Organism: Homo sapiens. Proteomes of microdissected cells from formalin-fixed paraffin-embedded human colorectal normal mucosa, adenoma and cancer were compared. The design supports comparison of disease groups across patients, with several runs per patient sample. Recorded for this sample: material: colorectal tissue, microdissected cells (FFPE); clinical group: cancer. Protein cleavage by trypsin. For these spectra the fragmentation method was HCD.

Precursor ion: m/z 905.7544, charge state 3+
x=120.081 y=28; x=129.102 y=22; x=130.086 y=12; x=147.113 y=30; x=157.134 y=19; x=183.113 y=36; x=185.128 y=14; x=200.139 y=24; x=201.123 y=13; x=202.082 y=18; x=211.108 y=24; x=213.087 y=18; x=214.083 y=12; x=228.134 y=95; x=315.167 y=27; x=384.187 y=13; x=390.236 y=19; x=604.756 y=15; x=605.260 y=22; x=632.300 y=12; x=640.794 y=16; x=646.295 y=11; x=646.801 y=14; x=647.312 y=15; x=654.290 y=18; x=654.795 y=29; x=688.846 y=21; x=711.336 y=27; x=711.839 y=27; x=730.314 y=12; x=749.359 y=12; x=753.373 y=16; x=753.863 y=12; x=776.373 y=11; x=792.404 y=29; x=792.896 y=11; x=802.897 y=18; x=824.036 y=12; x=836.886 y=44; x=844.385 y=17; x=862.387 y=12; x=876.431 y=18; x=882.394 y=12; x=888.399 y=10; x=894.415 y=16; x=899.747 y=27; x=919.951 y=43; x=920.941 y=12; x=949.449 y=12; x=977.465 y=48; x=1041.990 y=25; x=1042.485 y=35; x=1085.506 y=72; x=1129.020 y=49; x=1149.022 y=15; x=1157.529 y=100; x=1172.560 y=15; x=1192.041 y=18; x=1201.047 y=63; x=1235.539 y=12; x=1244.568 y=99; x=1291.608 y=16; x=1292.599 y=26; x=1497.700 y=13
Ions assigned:
| m/z | ion |
|---|---|
| 147.113 | y1 +K |
| 390.236 | y4 +GSV |
| 776.373 | y8 |
| 632.300 | y12++ |
| 688.846 | y13++ +I |
| 753.373 | y14++ +E |
| 802.897 | y15++ +V |
| 876.431 | y16++ +F |
| 919.951 | y17++ +S |
| 977.465 | y18++ +D |
| 1041.990 | y19++ +E |
| 1085.506 | y20++ +S |
| 1129.020 | y21++ +S |
| 1157.529 | y22++ +G |
| 1201.047 | y23++ +S |
| 1244.568 | y24++ +S |
| 228.134 | b2 +LN |
| 315.167 | b3 +S |
| 1235.539 | b24++ |
| 129.102 | y1-H2O |
| 130.086 | y1-NH3 |
| 888.399 | y9-NH3 |
| 1149.022 | y22-NH3++ |
| 211.108 | b2-NH3 |
| 384.187 | b4-H2O |
| 200.139 | a2 |
| 899.747 | parent-H2O+++ |
| 202.082 | int(NS) |
| 120.081 | imm. F |
| 1042.485 | y19++ M+1 |
Match: LNSSGSSEDSFVEIRMAEGEAEGSVK
Probability: 0.99
Modified residues: none
Elemental formula: C111H179N31O46S
Calculated mass: 2714.2341 Da
Matched intensity: 62%
Bonds covered: 17 of 25
From protein: Optineurin (OPTN, Q96CV9)
Neutral mass: 2714.241 Da